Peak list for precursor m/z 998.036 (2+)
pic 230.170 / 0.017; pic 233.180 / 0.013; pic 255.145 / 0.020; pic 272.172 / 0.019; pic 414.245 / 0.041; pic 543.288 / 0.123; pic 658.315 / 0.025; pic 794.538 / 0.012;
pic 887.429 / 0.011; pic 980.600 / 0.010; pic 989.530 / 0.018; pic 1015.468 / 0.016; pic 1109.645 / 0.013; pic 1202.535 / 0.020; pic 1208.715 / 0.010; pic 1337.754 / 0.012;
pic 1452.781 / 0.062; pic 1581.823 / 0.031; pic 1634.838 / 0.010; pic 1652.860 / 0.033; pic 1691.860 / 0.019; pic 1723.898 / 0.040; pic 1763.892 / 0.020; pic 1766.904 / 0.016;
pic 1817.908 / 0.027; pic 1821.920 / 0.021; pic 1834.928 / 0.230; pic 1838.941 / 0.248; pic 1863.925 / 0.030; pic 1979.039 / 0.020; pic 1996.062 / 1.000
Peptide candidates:
1. (+304.21)-GK(+304.21)GEEVEDEAAPR	99%
Modified residues: a TMTpro tag on the N-terminus and a TMTpro tag on K2
Theoretical neutral mass: 1994.0566 Da
Explained intensity: 23%
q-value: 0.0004
Measured neutral mass: 1994.057 Da
Fragment ions:
255.15	y2-NH3
272.17	y2
414.25	y4
543.29	y5
658.32	y6
794.54	b2
980.60	b4
989.53	prec-NH3(2+)
1015.47	y9
1109.65	b5
1208.72	b6
1337.75	b7
1452.78	b8
1581.82	b9
1634.84	b10-H2O
1652.86	b10
1723.90	b11

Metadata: The sample was taken from Python bivittatus. The sample: material: heart ventricle tissue; mixed: pooled feeding timepoints (TMT multiplex). Digested with trypsin. Instrument used: Q Exactive HF-X. Fragment m/z values are singly charged equivalents where a charge could be assigned, and as recorded otherwise.